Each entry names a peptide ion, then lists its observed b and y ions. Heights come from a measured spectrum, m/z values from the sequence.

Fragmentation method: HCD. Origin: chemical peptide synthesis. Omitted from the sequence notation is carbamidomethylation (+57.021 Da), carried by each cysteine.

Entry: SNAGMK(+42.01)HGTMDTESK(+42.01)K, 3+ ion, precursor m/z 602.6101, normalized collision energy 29
802.874=100 y14^2
767.355=74 y13^2
202.082=53 b2
673.324=25 y11^2
749.368=23 y6
588.272=20 y10^2
634.341=19 y5
738.845=18 y12^2
1038.477=17 y9
404.250=14 y3
1175.536=13 y10
880.408=11 y7
533.293=9 y4
273.119=8 b3
317.218=8 y2
147.113=7 y1
981.456=7 y8
768.346=5 b7
859.895=5 y15^2
440.708=1 y7^2

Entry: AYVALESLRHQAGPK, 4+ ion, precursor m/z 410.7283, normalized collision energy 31
653.865=100 y12^2
618.346=81 y11^2
561.804=67 y10^2
147.113=38 y1
497.283=34 y9^2
235.108=21 b2
244.166=19 y2
301.187=17 y3
372.224=10 y4
637.342=8 y6
334.176=5 b3
993.559=5 y9
1122.601=5 y10
412.567=4 y11^3
500.283=4 y5
703.399=4 y13^2
453.767=3 y8^2
647.340=3 b6
793.443=3 y7
265.152=2 y7^3
405.213=2 b4
518.297=2 b5
906.527=2 y8

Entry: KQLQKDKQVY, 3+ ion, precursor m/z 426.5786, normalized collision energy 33
182.081=100 y1
499.293=24 b8^2
435.264=16 b7^2
741.425=16 b6
370.245=15 b3
652.330=13 y5
257.161=10 b2
281.150=10 y2
548.827=10 b9^2
780.425=8 y6
869.520=7 b7
498.303=5 b4
537.303=5 y4
390.716=4 y6^2
626.398=3 b5

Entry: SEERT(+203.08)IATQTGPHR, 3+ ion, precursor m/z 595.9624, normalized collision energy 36
175.119=100 y1
567.300=53 y5
466.252=47 y4
867.443=43 y8
695.358=30 y6
796.406=26 y7
409.231=24 y3
217.082=22 b2
980.527=22 y9
502.226=20 b4
233.630=4 y4^2
205.119=3 y3^2
346.124=3 b3
284.154=2 y5^2
312.178=2 y2

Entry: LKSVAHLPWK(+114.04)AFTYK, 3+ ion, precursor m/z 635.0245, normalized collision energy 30
831.444=100 y13^2
1154.599=52 y8
577.803=44 y8^2
634.345=37 y9^2
636.383=23 b6
629.329=19 y5
895.491=18 y14^2
242.186=16 b2
147.113=14 y1
318.695=13 b6^2
738.393=13 y11^2
749.467=12 b7
702.875=10 y10^2
310.176=8 y2
871.467=8 y6
1267.683=8 y9
558.292=7 y4
787.928=7 y12^2
375.237=6 b7^2
1057.547=6 y7
411.224=5 y3
797.449=4 b13^2

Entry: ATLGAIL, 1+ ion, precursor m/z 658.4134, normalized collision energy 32
414.235=100 b5
343.198=55 b4
245.186=32 y2
527.319=16 b6
173.092=15 b2

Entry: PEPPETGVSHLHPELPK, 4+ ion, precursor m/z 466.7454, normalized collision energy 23
546.626=100 y15^3
607.338=30 y11^2
227.103=20 b2
529.293=20 y9^2
657.862=19 y12^2
292.176=14 y5^2
438.910=13 y12^3
550.251=12 b5
324.155=8 b3
405.228=8 y11^3
421.208=8 b4
578.827=8 y10^2
641.315=7 b12^2
514.275=6 y14^3
708.320=6 b7
353.198=4 y9^3
485.777=4 y8^2
583.345=4 y5
244.166=3 y2
386.221=3 y10^3
357.250=2 y3
486.292=2 y4
720.404=2 y6
770.910=2 y14^2
427.879=1 b12^3
573.290=1 b16^3
651.298=1 b6

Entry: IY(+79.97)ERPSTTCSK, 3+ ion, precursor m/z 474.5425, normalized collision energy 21
654.768=100 y10^2
533.253=56 y9^2
357.121=15 b2
321.636=7 b4^2
468.732=7 y8^2
390.681=4 y7^2
642.265=3 b4
780.356=3 y7
147.113=2 y1
464.202=2 b7^2
594.741=2 b9^2
638.257=2 b10^2
234.145=1 y2
413.678=1 b6^2
486.164=1 b3
495.223=1 y4

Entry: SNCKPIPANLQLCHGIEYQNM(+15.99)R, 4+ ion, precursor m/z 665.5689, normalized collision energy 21
653.977=100 y16^3
782.853=82 y12^2
700.345=67 b6
718.824=64 y11^2
896.417=44 y14^2
548.284=39 b10^2
839.395=38 y13^2
491.742=36 b9^2
662.282=30 y10^2
820.064=28 y20^3
434.721=25 b8^2
980.462=25 y16^2
202.082=18 b2
399.202=16 b7^2
612.314=16 b11^2
727.319=16 y5
931.935=16 y15^2
350.676=15 b6^2
564.256=15 y4
436.197=13 y3
559.933=13 y13^3
868.435=13 b8
966.975=13 b17^2
982.477=13 b9
364.163=11 y5^2
856.362=11 y6
644.985=10 b17^3
597.947=8 y14^3
766.721=8 y19^3
902.453=8 b16^2
362.113=7 b3
582.267=7 y9^2
668.856=7 b12^2
522.238=5 y12^3
845.911=5 b15^2
428.685=3 y6^2
490.208=3 b4
601.971=3 b16^3
858.079=3 y21^3
1085.530=3 y18^2
1095.562=3 b10
282.632=2 y4^2
322.154=2 y2
1026.467=2 y8